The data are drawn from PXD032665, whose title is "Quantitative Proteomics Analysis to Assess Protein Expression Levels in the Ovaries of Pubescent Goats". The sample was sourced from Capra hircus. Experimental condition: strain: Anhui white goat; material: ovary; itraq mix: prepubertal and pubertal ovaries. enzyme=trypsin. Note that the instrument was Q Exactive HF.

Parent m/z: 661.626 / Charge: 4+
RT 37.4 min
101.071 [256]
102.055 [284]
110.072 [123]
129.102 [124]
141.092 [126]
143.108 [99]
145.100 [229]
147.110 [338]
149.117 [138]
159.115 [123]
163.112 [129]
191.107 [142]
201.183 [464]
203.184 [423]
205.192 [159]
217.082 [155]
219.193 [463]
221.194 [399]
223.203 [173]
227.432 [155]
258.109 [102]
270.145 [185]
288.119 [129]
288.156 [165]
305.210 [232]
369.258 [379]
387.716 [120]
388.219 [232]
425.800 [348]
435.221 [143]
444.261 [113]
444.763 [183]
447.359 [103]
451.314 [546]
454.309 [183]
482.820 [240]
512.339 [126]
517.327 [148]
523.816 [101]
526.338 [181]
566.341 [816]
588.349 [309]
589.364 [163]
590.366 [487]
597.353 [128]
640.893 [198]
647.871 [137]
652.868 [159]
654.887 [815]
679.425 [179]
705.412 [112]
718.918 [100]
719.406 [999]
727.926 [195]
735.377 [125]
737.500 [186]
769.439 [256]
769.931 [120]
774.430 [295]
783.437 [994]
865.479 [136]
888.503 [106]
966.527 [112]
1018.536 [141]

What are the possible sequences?
[iTRAQ8plex]-K[iTRAQ8plex]LGGSQEEQITNAIDK[iTRAQ8plex], 90%

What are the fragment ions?
y1 451.314
y2 566.341
y3 679.425
b1 737.500
b1++ 369.258
b2++ 425.800
b3++ 454.309
b4++ 482.820
b5++ 526.338
b6++ 590.366
b7++ 654.887
b8++ 719.406
b9++ 783.437
b5-H2O++ 517.327
b9-H2O++ 774.430
int. QE 258.109
immonium Q 101.071
immonium E 102.055
intact tag 305.210

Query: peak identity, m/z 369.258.
Peak at m/z 369.258, assigned b1++: the first residue (K), charge 2+.

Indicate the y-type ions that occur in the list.
y1, y2 and y3.

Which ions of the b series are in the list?
b1, b2, b3, b4, b5, b6, b7, b8 and b9.